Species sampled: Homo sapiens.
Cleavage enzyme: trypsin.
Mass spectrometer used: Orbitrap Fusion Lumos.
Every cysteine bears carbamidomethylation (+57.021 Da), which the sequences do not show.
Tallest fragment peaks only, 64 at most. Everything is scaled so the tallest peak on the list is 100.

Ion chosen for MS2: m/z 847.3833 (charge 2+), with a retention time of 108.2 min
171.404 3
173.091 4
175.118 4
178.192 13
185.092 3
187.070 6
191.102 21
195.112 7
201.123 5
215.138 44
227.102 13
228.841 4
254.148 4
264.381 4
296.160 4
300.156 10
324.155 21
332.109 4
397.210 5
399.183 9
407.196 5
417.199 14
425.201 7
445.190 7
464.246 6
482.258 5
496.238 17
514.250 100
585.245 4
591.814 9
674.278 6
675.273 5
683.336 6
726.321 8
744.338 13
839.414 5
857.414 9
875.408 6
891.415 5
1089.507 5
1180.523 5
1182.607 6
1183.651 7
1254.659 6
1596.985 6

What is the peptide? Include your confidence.
EGILSDEIYCPPETA
How sure: 0.99

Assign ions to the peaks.
m/z 173.09: y2-H2O
m/z 187.07: b2
m/z 191.10: y2
m/z 195.11: internal PP
m/z 201.12: internal LS
m/z 227.10: internal PE
m/z 300.16: b3
m/z 324.16: internal PPE
m/z 332.11: internal SDE
m/z 399.18: y4-H2O
m/z 417.20: y4
m/z 425.20: internal PPET
m/z 445.19: internal LSDE
m/z 482.26: b5-H2O
m/z 496.24: y5-H2O
m/z 514.25: y5
m/z 674.28: y6
m/z 726.32: b7-H2O
m/z 744.34: b7
m/z 839.41: b8-H2O
m/z 857.41: b8
m/z 1180.52: b10

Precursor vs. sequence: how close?
Since the calculated m/z is 847.3849, the error works out to -1.9 ppm.

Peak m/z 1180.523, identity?
The ion at m/z 1180.523 is b10, corresponding to the first 10 residues (EGILSDEIYC), charge 1+.

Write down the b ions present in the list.
b2, b3, b7, b8 and b10.

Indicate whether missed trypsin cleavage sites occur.
None present.